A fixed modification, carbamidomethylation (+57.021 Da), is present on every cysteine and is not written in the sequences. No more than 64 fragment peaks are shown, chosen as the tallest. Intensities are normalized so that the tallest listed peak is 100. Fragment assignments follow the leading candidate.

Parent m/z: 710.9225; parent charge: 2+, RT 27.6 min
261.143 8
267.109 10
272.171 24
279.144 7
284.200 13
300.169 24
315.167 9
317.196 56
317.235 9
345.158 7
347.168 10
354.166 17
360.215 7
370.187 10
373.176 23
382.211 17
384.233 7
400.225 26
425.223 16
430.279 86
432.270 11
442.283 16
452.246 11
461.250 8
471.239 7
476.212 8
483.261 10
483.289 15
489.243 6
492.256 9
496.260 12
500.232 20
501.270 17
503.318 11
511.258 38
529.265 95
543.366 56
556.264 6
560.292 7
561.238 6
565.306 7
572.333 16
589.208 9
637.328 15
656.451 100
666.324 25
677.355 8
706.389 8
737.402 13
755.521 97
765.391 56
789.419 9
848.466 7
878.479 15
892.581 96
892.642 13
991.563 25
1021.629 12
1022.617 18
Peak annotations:
  267.11 internal EH
  300.17 y3-NH3
  317.20 y3
  373.18 internal DKE
  382.21 b4-H2O
  400.23 b4
  430.28 y4
  501.27 a5
  511.26 b5-H2O
  529.27 b5
  543.37 y5
  656.45 y6
  666.32 b6
  737.40 a7
  755.52 y7
  765.39 b7
  878.48 b8
  892.58 y8
  991.56 b9
  1021.63 y9
Putative peptide: GVDKEHVLLLAAR
Reliability: 0.99
Mass error: +7.5 ppm
Intensity explained: 68%
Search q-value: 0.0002

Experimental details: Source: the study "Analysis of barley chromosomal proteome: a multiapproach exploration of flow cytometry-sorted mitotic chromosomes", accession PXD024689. Species: Hordeum vulgare. The sample: strain: Morex. Protease for the digest: trypsin. MS used: maXis.